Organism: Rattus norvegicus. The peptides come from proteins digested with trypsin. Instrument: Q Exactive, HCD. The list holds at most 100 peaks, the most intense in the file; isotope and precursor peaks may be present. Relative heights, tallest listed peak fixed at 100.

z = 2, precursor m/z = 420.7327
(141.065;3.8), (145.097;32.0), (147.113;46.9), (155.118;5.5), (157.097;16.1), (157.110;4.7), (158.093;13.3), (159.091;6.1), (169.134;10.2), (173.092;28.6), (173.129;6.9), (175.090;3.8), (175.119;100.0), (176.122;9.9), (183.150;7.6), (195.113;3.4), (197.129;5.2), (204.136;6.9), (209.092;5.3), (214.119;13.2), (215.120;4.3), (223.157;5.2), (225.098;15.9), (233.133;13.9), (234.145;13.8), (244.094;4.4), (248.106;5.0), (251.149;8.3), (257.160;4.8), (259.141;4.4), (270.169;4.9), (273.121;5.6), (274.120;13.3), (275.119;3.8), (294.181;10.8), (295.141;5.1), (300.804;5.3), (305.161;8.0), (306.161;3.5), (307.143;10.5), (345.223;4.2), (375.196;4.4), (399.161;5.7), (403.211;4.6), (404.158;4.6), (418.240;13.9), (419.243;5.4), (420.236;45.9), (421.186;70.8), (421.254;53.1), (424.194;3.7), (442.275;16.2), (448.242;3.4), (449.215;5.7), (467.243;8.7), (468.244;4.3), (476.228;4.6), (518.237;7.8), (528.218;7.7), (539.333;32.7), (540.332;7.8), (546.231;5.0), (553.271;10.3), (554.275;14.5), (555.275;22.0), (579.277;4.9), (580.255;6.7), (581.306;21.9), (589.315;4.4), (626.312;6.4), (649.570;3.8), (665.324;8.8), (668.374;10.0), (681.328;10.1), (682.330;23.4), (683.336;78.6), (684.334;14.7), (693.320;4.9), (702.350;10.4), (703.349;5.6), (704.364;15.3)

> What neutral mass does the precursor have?
839.451 Da. Working: subtract the proton mass 1.00728 from the m/z, then multiply by 2.

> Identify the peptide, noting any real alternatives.
TAEPPAVR
Posterior probability: 95%

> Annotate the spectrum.
175.12 y1, 539.33 y5, 145.10 a2, 173.09 b2, 442.28 y4, 158.09 y1-NH3, 668.37 y6, 176.12 y1 isotope, 540.33 y5 isotope, 270.17 y5 2+, 257.16 y2-NH3, 157.11 y1-H2O, 345.22 y3

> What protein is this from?
Damage-control phosphatase ARMT1 (Armt1, Q6AYT5), residues 238 to 245.

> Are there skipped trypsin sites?
Zero.